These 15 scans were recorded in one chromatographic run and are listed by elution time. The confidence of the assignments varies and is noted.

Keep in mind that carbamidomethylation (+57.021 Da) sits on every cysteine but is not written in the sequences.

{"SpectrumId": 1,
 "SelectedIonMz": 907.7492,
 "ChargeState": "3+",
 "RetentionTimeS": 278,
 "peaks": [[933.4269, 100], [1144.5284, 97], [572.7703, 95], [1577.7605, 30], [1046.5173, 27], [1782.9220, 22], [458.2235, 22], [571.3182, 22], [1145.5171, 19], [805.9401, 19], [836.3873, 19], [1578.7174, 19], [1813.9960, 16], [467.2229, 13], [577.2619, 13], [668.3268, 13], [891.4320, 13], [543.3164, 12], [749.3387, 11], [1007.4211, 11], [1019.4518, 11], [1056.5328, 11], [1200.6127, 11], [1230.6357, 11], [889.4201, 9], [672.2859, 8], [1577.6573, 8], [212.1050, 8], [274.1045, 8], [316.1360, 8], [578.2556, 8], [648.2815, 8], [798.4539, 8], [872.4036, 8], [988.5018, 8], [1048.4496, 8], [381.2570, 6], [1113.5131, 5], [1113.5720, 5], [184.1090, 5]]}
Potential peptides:
1) SDAALLNLEEGSS(ph)PIPNPSTAAEDSR 0.70
2) SDAALLNLEEGS(ph)SPIPNPSTAAEDSR 0.15
Positional isomers that this scan does not fully resolve.
Peak annotations under the best match: int PN-CO (184.1090), int PN (212.1050), b3 (274.1045), y6-NH3++ (316.1360), b5 (458.2235), y9++ (467.2229), a6 (543.3164), b6 (571.3182), y11++ (572.7703), y5 (577.2619), b7-NH3 (668.3268), y7 (749.3387), b8 (798.4539), y8 (836.3873), y9 (933.4269), b10 (1056.5328), b11 (1113.5720), y11 (1144.5284)

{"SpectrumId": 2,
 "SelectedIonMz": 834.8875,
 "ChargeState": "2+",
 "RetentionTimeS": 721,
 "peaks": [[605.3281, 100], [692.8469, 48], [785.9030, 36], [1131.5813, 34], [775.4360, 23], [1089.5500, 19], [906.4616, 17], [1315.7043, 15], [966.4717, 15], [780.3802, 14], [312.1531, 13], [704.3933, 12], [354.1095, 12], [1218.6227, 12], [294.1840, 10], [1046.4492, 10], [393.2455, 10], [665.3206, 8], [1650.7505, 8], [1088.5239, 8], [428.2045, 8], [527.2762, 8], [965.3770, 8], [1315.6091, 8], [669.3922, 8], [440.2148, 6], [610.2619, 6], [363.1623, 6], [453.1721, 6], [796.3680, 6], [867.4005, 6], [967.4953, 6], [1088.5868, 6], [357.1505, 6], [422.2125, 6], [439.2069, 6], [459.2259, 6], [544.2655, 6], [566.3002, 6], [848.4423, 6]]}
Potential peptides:
1) SVS(ph)PSPQMAVPDVFK 0.95
Peak annotations: y2 (294.1840), int VPD (312.1531), b3 (354.1095), y3 (393.2455), b5-H3PO4 (440.2148), int PDVF (459.2259), y10++ (566.3002), y5 (605.3281), b7-H3PO4 (665.3206), y13-H3PO4++ (692.8469), y6 (704.3933), y7 (775.4360), precursor-H3PO4++ (785.9030), b8-H3PO4 (796.3680), b9-H3PO4 (867.4005), y8 (906.4616), b9 (965.3770), b10-H3PO4 (966.4717), b10-H2O (1046.4492), y10 (1131.5813), y11 (1218.6227)

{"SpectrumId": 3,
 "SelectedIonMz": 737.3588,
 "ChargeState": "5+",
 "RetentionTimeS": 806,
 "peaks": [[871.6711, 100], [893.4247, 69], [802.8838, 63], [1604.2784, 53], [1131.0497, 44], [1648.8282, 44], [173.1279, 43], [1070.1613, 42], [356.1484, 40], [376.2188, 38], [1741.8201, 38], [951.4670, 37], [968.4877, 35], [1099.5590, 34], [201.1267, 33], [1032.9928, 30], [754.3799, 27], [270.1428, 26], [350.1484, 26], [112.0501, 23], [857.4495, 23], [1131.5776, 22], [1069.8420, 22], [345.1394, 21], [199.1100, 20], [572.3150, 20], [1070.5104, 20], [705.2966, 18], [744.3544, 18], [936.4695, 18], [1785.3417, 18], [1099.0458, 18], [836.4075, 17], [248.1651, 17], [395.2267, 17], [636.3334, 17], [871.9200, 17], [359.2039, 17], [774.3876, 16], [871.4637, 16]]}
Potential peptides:
1) LSSSTPEEPDHNKPVEGTETATRPATNAELM(ox)ASAK 0.90
Peak annotations: a2 (173.1279), b2 (201.1267), b3-H2O (270.1428), int PDH (350.1484), y4 (376.2188), y6 (636.3334), y22+++ (754.3799), y15++ (774.3876), y8 (836.4075), y19-CH4SO++ (936.4695), y27+++ (951.4670), y19++ (968.4877), y20++ (1032.9928), y30+++ (1069.8420), y22++ (1131.0497), y30++ (1604.2784), y16 (1648.8282), y33++ (1741.8201), y34++ (1785.3417)

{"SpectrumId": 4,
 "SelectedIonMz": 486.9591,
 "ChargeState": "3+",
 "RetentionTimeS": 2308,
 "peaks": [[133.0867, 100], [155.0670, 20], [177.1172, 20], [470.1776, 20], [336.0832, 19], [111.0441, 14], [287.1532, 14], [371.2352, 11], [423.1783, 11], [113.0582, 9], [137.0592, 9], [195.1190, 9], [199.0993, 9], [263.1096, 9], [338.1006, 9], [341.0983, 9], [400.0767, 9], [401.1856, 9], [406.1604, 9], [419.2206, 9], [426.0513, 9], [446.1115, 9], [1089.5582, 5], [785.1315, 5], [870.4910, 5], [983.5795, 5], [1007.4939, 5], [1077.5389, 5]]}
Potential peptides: none found

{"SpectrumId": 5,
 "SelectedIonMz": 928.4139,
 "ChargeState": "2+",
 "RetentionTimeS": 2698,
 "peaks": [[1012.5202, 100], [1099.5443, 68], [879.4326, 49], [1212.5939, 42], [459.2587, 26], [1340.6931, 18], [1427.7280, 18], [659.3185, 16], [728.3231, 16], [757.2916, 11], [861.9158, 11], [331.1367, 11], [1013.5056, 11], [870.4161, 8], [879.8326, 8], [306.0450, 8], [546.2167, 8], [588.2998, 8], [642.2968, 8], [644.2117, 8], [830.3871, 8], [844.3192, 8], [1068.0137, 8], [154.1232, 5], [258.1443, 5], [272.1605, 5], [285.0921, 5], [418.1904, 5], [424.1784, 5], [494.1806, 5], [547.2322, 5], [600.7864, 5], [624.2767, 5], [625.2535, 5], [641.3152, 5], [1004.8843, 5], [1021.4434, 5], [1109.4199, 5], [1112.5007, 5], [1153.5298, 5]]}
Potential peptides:
1) S(ph)FNSQLSPANAAESPQK 0.90
Peak annotations: y2-NH3 (258.1443), b3-H3PO4 (331.1367), y4 (459.2587), y5 (588.2998), y6-H2O (641.3152), y6-NH3 (642.2968), b5 (644.2117), b6-H3PO4 (659.3185), b6 (757.2916), b7 (844.3192), precursor-H3PO4++ (879.4326), y10 (1012.5202), y11 (1099.5443), b10-NH3 (1109.4199), y13 (1340.6931), y14 (1427.7280)

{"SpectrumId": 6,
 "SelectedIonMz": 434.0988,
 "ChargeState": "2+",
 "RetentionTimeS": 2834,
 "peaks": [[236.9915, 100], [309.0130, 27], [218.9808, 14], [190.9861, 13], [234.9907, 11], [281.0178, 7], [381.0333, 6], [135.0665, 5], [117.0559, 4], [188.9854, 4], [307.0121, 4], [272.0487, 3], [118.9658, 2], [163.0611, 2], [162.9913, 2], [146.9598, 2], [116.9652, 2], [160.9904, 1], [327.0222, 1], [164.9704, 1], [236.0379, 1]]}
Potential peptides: none found

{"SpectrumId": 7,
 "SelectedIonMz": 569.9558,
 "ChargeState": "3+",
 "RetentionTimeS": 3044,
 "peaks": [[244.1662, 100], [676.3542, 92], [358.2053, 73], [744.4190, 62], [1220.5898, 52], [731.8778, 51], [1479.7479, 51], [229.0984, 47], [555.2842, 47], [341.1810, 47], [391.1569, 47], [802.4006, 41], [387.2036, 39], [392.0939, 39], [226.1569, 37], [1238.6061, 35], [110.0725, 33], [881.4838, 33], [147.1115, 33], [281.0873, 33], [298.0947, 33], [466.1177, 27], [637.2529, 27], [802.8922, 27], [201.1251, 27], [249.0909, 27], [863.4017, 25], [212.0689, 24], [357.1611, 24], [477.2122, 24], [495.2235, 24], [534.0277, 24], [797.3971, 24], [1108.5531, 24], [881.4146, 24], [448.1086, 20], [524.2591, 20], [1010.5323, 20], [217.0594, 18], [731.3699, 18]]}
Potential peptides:
1) NNQLEVEHCLINPK 0.99
Peak annotations: imm H (110.0725), y1 (147.1115), b2-NH3 (212.0689), y2 (244.1662), int HC (298.0947), y3-NH3 (341.1810), y3 (358.2053), int CLI (387.2036), int HCLI (524.2591), y9++ (555.2842), y11++ (676.3542), y12-H2O++ (731.3699), y12-NH3++ (731.8778), y13++ (797.3971), y10-H2O (1220.5898), y10 (1238.6061), y12 (1479.7479)

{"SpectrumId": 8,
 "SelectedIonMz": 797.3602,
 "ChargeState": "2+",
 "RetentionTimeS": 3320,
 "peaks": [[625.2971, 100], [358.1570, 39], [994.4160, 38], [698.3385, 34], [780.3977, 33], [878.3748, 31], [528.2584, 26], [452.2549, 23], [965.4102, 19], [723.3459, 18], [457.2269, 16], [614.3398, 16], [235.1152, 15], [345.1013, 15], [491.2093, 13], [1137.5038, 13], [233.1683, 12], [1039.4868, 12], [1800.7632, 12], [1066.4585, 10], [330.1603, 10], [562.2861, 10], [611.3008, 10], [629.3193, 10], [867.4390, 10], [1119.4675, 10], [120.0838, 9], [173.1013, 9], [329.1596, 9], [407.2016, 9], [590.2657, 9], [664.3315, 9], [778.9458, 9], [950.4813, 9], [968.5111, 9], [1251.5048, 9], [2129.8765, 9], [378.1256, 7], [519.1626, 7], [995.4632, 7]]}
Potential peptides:
1) (ac)-SDLVATSPS(ph)PSSAPR 0.45
2) (ac)-SDLVATSPSPS(ph)SAPR 0.20
3) (ac)-SDLVATSPSPSS(ph)APR 0.20
Positional isomers that this scan does not fully resolve.
Peak annotations under the best match: a3 (330.1603), b3 (358.1570), b4 (457.2269), b5 (528.2584), b6-H2O (611.3008), b6 (629.3193), b7-H2O (698.3385), y8-H3PO4 (780.3977), y9-H3PO4 (867.4390), y8 (878.3748), y9 (965.4102), y10 (1066.4585), y11-H2O (1119.4675), y11 (1137.5038), b12 (1251.5048)

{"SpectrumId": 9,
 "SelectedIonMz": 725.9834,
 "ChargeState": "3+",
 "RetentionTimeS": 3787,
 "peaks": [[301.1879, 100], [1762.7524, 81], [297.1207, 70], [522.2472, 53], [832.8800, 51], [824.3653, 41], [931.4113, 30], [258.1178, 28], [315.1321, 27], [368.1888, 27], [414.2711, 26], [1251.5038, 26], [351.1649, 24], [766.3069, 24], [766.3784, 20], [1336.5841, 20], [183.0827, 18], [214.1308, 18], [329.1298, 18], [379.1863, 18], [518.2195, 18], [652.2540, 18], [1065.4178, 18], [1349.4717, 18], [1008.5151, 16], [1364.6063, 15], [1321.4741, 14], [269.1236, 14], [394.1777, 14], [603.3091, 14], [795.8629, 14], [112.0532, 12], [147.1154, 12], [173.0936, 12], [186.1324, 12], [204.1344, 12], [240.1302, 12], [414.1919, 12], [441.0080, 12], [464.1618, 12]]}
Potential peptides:
1) EANVDGDTAS(ph)QHEAAWLPGK 0.95
Peak annotations: y1 (147.1154), a2 (173.0936), y2 (204.1344), b3-H2O (297.1207), y3 (301.1879), b3 (315.1321), b4 (414.1919), y4 (414.2711), y11-H3PO4++ (603.3091), y14++ (795.8629), y15++ (824.3653), y16-H3PO4++ (832.8800), y17++ (931.4113), y9 (1008.5151), y16 (1762.7524)

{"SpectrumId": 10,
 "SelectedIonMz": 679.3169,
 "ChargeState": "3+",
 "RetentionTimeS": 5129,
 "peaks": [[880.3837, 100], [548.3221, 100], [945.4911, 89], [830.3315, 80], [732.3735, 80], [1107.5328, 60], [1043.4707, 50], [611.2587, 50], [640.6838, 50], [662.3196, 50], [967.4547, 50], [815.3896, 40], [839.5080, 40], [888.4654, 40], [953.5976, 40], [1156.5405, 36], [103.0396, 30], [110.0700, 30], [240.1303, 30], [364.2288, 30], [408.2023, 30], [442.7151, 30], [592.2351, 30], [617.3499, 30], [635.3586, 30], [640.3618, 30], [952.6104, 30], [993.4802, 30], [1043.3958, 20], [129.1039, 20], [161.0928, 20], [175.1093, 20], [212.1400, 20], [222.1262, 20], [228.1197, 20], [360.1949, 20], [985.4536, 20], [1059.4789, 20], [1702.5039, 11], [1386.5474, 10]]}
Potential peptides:
1) FNHPDPTAIGGVDS(ph)PLYR 0.90
Peak annotations: imm H (110.0700), y4 (548.3221), b5 (611.2587), y5-H3PO4 (617.3499), y6-H3PO4 (732.3735), y6 (830.3315), b8 (880.3837), y8-H3PO4 (888.4654), y9-H3PO4 (945.4911), b9 (993.4802), y9 (1043.4707), b11 (1107.5328), y10 (1156.5405)

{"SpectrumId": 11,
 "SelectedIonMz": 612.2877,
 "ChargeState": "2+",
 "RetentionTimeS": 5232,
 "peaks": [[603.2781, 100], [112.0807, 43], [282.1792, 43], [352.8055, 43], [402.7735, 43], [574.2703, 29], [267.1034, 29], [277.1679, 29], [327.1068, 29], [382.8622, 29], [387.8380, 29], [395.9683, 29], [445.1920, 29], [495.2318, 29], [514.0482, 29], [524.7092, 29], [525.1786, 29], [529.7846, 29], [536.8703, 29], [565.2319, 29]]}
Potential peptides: no reliable match

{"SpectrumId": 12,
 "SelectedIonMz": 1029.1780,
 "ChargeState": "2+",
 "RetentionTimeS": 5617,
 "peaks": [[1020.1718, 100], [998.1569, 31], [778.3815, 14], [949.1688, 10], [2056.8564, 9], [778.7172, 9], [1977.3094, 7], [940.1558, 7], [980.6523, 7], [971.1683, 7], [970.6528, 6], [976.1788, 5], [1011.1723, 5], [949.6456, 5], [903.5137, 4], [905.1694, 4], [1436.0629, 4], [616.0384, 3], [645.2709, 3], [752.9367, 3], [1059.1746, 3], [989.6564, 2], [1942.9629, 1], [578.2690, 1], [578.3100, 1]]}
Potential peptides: no peptide assigned

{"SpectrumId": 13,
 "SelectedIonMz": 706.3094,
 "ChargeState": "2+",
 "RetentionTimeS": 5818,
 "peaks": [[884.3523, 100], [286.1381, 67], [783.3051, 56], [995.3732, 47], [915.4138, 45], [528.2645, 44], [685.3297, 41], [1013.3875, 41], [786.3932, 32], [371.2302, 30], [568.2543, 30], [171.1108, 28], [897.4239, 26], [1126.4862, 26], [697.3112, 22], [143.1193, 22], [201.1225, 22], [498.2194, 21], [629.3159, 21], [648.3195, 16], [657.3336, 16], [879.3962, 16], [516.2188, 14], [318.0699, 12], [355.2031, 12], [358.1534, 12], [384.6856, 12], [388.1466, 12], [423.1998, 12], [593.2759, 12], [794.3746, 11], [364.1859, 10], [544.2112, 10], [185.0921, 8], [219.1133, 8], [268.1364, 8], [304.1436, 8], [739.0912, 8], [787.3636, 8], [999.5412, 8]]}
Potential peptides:
1) GLDIETPSHYT(ph)V 0.75
2) GLDIETPS(ph)HYTV 0.25
Positional isomers that this scan does not fully resolve.
Peak annotations under the best match: a2 (143.1193), b2 (171.1108), int PS (185.0921), y2-H3PO4 (201.1225), b3 (286.1381), y3-H3PO4 (364.1859), int TPSH (423.1998), b5 (528.2645), b6 (629.3159), precursor-H3PO4++ (657.3336), y6-H3PO4 (685.3297), precursor-H2O++ (697.3112), y6 (783.3051), y7-H3PO4 (786.3932), y7 (884.3523), y8-H3PO4 (915.4138), y8-H2O (995.3732), y8 (1013.3875), y9 (1126.4862)

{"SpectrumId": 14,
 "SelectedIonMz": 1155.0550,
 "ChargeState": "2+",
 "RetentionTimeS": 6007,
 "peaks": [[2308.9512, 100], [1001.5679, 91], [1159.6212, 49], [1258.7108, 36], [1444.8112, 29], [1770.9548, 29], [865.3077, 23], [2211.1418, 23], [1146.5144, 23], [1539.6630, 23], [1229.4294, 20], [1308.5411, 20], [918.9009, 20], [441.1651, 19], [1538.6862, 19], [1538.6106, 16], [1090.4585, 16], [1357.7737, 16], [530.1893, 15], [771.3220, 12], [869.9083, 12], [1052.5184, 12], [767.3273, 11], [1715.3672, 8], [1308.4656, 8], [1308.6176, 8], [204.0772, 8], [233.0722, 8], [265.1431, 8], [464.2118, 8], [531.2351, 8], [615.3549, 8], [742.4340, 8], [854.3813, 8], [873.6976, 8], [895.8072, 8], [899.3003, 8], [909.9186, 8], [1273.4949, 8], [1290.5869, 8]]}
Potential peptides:
1) DNQT(ph)PTQSVVSAPTSTLQNLK 0.90
Peak annotations: b4-H3PO4 (441.1651), b7-H3PO4 (767.3273), b7 (865.3077), y9 (1001.5679), b10-H3PO4 (1052.5184), y11 (1159.6212), y12 (1258.7108), b12 (1308.5411), y13 (1357.7737), y14 (1444.8112), y17 (1770.9548)

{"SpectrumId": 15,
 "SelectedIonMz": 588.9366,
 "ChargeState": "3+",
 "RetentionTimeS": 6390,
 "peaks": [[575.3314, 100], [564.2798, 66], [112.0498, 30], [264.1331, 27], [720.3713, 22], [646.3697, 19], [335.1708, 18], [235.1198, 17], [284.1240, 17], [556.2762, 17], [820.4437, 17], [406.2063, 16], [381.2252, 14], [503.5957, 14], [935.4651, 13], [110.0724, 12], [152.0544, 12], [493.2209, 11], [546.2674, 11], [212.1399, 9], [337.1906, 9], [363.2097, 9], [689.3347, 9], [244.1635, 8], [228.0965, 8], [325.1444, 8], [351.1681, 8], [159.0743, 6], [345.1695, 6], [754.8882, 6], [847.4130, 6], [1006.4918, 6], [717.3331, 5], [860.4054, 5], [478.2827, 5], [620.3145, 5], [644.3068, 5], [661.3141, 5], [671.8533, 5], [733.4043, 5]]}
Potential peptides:
1) SAS(ph)PPAAPADSSAPPHPK 0.95
Peak annotations: imm H (110.0724), b2 (159.0743), b3-H3PO4 (228.0965), int PH (235.1198), y2 (244.1635), int PAD (284.1240), b4-H3PO4 (325.1444), int PPAA (337.1906), y3 (381.2252), y4 (478.2827), precursor-H3PO4+++ (556.2762), b7-H3PO4 (564.2798), y5 (575.3314), y6 (646.3697), y14++ (671.8533), y15++ (720.3713), y7 (733.4043), y16-H3PO4++ (754.8882), y8 (820.4437), y9 (935.4651), y10 (1006.4918)

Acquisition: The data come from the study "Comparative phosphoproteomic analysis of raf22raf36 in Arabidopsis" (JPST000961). Sample from Arabidopsis thaliana. The protease here was trypsin. MS used: TripleTOF 5600.